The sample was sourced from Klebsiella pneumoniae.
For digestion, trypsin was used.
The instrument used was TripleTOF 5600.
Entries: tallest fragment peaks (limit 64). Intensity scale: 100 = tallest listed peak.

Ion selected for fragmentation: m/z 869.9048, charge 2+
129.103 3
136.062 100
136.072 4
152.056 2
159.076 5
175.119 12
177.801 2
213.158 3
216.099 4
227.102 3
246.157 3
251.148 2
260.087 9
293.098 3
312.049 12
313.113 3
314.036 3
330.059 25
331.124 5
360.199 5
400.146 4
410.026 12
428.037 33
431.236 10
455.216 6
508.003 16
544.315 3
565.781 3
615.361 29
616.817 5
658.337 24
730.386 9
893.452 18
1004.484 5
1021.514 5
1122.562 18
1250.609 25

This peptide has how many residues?
18 residues long.

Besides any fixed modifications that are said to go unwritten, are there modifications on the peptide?
None to report.

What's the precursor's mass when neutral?
It is 1737.795 Da, since (m/z − 1.00728) × 2 gives that value.

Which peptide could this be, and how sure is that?
1) ASGDSAGATQYDALANAR 0.99

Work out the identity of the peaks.
175.119 (y1), 246.157 (y2), 360.199 (y3), 431.236 (y4), 544.315 (y5), 615.361 (y6), 730.386 (y7), 893.452 (y8), 1021.514 (y9), 1122.562 (y10), 1250.609 (y12), 159.076 (b2), 216.099 (b3), 331.124 (b4), 1004.484 (y9-NH3), 313.113 (b4-H2O), 400.146 (b5-H2O), 260.087 (internal-SGD)

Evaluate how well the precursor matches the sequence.
Computed m/z 869.9032, giving +1.9 ppm error.

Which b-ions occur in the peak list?
b2, b3 and b4.